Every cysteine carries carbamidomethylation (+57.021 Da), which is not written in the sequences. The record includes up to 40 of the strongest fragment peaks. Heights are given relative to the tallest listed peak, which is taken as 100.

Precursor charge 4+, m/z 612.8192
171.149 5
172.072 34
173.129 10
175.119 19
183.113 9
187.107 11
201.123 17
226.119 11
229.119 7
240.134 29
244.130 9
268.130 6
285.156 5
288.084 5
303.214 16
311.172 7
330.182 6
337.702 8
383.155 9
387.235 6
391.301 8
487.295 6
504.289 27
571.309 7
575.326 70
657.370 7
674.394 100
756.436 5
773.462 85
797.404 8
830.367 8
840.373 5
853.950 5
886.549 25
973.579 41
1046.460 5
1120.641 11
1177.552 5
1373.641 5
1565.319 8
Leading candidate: GNLDVDKLN[Deamidated]GDWFSIVVASNKR
How sure: 95%
Mods: deamidation on N9; Elemental formula: C108H170N30O35; Monoisotopic mass: 2447.2445 Da; Explained intensity: 82%; Bonds covered: 13 of 21; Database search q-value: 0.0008
What each peak is:
y1 175.119
y2 303.214
y4 504.289
y5 575.326
y6 674.394
y6^2 337.702
y7 773.462
y7^2 387.235
y8 886.549
y9 973.579
y9^2 487.295
y10 1120.641
y14^2 797.404
y15^2 853.950
b2 172.072
b3 285.156
y6-NH3 657.370
y7-NH3 756.436
b3-NH3 268.130
b4-NH3 383.155
internal SI-CO 173.129
internal SI-H2O 183.113
internal SI 201.123
internal LD 229.119
internal DK 244.130
internal N[Deamidated]GD 288.084

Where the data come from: This one is from Rattus norvegicus. Sample conditions: method: nanoLC-MS/MS, data-dependent acquisition, label-free. The peptides result from digestion with trypsin.